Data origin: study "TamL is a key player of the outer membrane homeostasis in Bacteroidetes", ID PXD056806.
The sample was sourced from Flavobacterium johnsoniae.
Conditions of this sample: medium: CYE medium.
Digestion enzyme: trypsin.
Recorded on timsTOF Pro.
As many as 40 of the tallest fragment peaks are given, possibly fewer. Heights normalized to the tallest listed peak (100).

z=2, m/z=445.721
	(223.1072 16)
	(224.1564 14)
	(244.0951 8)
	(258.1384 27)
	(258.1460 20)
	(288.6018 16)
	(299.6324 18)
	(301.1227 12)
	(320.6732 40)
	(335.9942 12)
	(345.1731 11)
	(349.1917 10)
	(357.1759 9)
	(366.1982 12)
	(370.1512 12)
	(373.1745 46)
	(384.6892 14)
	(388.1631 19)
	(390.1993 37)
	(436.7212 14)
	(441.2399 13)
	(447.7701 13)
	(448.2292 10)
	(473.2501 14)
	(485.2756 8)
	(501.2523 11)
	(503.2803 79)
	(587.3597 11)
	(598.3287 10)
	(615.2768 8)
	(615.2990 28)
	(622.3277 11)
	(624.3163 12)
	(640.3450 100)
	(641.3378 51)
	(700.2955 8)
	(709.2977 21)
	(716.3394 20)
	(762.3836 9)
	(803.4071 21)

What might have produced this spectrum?
SYHLNEK, 99%

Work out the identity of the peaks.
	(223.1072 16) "a2"
	(224.1564 14) "unassigned"
	(244.0951 8) "int(NE)"
	(258.1384 27) "unassigned"
	(258.1460 20) "y2-H2O"
	(288.6018 16) "unassigned"
	(299.6324 18) "b5-NH3++"
	(301.1227 12) "unassigned"
	(320.6732 40) "y5++"
	(335.9942 12) "unassigned"
	(345.1731 11) "unassigned"
	(349.1917 10) "unassigned"
	(357.1759 9) "int(LNE)"
	(366.1982 12) "unassigned"
	(370.1512 12) "b3-H2O"
	(373.1745 46) "y3-NH3"
	(384.6892 14) "unassigned"
	(388.1631 19) "b3"
	(390.1993 37) "y3"
	(436.7212 14) "precursor-H2O++"
	(441.2399 13) "unassigned"
	(447.7701 13) "unassigned"
	(448.2292 10) "unassigned"
	(473.2501 14) "a4"
	(485.2756 8) "y4-H2O"
	(501.2523 11) "b4"
	(503.2803 79) "y4"
	(587.3597 11) "unassigned"
	(598.3287 10) "unassigned"
	(615.2768 8) "unassigned"
	(615.2990 28) "b5"
	(622.3277 11) "y5-H2O"
	(624.3163 12) "unassigned"
	(640.3450 100) "y5"
	(641.3378 51) "unassigned"
	(700.2955 8) "unassigned"
	(709.2977 21) "unassigned"
	(716.3394 20) "unassigned"
	(762.3836 9) "unassigned"
	(803.4071 21) "y6"